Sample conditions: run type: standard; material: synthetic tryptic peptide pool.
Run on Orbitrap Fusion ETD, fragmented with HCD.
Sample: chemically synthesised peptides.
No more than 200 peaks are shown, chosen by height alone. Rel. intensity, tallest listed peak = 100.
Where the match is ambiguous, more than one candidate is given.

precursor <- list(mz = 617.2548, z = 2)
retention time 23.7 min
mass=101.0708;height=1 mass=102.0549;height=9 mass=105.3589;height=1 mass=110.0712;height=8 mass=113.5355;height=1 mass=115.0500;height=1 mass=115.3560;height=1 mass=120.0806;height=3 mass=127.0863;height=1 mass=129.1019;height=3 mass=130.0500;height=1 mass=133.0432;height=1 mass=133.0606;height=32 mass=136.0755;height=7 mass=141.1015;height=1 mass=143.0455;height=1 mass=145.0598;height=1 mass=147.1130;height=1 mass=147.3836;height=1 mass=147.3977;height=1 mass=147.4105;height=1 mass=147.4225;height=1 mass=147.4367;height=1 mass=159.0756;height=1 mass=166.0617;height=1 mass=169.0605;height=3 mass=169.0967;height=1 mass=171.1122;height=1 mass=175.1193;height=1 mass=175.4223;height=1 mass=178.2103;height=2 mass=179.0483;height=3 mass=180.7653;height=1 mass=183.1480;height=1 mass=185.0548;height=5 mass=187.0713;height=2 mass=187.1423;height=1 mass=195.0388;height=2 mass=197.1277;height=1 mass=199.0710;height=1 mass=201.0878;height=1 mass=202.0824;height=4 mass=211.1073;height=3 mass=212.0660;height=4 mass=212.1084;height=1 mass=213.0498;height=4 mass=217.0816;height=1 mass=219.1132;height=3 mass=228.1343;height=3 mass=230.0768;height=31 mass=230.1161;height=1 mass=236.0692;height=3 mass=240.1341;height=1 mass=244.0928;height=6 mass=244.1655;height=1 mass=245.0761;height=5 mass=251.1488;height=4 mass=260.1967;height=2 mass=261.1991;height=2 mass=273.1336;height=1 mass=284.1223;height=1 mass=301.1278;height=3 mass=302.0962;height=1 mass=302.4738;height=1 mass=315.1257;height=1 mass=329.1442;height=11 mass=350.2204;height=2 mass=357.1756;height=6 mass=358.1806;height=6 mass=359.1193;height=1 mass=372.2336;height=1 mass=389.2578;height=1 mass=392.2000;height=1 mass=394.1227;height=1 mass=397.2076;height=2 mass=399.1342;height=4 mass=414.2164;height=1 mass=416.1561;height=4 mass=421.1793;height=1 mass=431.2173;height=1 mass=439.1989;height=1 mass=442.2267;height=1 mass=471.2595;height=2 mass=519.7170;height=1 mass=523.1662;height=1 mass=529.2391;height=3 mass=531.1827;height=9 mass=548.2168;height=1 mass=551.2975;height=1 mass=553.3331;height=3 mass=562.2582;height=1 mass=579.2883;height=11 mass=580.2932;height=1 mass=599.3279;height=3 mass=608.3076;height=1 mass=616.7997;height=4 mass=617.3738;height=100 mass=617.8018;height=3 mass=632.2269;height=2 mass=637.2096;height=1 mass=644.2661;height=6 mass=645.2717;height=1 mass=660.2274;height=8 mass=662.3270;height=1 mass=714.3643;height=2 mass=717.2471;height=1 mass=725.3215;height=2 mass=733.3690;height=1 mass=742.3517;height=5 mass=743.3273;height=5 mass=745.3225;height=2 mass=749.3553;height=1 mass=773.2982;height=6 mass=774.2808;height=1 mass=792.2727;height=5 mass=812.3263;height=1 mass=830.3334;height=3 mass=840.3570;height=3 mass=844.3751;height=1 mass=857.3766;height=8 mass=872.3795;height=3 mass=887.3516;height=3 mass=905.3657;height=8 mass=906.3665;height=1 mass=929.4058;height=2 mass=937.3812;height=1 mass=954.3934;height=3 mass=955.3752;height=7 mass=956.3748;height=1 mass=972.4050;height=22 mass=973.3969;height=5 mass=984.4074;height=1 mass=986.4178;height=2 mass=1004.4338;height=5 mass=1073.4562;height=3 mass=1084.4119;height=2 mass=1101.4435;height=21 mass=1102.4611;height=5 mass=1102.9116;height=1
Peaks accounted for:
133.06  y2 +GG
792.27  y7
905.37  y8 +I
1004.43  y9 +V
230.08  b2 +DN
329.14  b3 +V
442.23  b4 +I
579.29  b5 +H
742.35  b6 +Y
857.38  b7 +D
972.41  b8 +D
1101.44  b9 +E
115.05  y2-H2O
244.09  y3-H2O
359.12  y4-H2O
637.21  y6-H2O
887.35  y8-H2O
986.42  y9-H2O
212.07  b2-H2O
213.05  b2-NH3
562.26  b5-NH3
725.32  b6-NH3
840.36  b7-NH3
954.39  b8-H2O
955.38  b8-NH3
1084.41  b9-NH3
202.08  a2
551.30  a5
714.36  a6
1073.46  a9
159.08  int. EG-CO
169.06  int. EG-H2O
187.07  int. EG
217.08  int. DE-CO
245.08  int. DE
251.15  int. IH
273.13  int. HY-CO
301.13  int. HY
302.10  int. DEG
350.22  int. VIH
394.12  int. YDD
414.22  int. IHY
416.16  int. HYD
523.17  int. YDDE
529.24  int. IHYD
531.18  int. HYDD
102.05  immonium E
110.07  immonium H
136.08  immonium Y
580.29  b5 13C
906.37  y8 13C
956.37  b8-NH3 13C
973.40  b8 13C
1102.46  b9 13C
Peptide matches:
- DNVIHYDDEGG: very high
Formula: C51H72N14O22
Precursor error: +0.4 ppm
Backbone bonds with an ion: 8 of 10
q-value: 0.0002
Cleavage: one end was not made by the enzyme